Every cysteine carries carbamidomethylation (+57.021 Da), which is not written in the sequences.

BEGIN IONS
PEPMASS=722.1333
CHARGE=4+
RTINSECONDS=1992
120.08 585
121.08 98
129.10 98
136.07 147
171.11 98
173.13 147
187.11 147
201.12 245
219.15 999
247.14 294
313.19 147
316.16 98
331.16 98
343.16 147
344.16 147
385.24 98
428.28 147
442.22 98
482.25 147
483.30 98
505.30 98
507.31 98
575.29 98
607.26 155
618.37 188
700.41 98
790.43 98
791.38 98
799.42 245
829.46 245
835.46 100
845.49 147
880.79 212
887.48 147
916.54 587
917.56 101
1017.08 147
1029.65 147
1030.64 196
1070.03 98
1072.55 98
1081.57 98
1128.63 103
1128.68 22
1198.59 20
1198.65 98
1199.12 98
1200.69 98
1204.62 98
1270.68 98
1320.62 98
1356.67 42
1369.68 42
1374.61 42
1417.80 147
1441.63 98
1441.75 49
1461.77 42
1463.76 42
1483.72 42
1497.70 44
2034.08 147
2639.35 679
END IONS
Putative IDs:
* FVSGVSFEPSKFGVFAADAIEKAPGLSK | 0.90
Modifications: none; Elemental formula: C135H205N31O39; Monoisotopic mass: 2884.5011 Da; Mass error: +1.0 ppm; Neutral mass: 2884.504 Da
Ion assignments:
ion	m/z
a2	219.15
y26	2639.35
imm(F)	120.08
y23^3	799.42
y8	829.46
int PSK	313.19
y20^2	1017.08
y11	1128.63
b3-H2O	316.16
y5-H2O	483.30
y10^2	507.31
y21-H2O^2	1072.55
y21^2	1081.57
y13	1270.68
b13	1369.68

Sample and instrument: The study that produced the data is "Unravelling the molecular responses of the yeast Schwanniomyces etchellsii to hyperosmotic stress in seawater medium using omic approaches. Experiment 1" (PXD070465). The sample: organism: Schwanniomyces etchellsii; strain: CECT 11406; material: yeast cells. Digestion enzyme: trypsin. The peptides were measured on TripleTOF 6600+.